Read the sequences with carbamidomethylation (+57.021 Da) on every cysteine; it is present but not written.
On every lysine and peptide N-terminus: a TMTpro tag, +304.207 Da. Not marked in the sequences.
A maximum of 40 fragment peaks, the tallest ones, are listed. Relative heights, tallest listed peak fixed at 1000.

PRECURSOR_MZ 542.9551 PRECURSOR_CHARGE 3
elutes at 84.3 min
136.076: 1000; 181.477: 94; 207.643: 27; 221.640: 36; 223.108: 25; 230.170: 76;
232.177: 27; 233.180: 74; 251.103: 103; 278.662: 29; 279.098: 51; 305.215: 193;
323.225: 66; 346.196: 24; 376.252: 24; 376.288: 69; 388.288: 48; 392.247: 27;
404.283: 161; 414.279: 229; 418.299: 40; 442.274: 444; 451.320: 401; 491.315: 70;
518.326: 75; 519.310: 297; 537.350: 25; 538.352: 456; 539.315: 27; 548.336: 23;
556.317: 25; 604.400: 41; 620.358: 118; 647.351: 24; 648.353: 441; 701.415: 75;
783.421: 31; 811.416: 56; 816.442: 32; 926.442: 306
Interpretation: VDEYDYSK [secure]
Mods: only the fixed ones | Formula: C61[13C]14H113N11[15N]4O24 | Calculated monoisotopic mass: 1625.8434 Da | Explained intensity: 72% | Protein match: Succinate dehydrogenase [ubiquinone] flavoprotein subunit, mitochondrial (Sdha, Q8K2B3) | Location: 601-608 | Protein's organism: Mus musculus | Order not shown by the fragments: none
Ions assigned: 136.076 is imm(Y) | 223.108 is internal YS-CO | 251.103 is internal YS | 279.098 is internal YD | 305.215 is cleaved tag | 376.288 is a1 | 404.283 is b1 | 451.320 is y1 | 491.315 is a2 | 519.310 is b2 | 538.352 is y2 | 620.358 is a3 | 648.353 is b3 | 701.415 is y3 | 783.421 is a4 | 811.416 is b4 | 816.442 is y4 | 926.442 is b5

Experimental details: Species listed for the study: Homo sapiens and Mus musculus. enzyme=trypsin. The instrument was Orbitrap Eclipse, and the fragmentation method was HCD.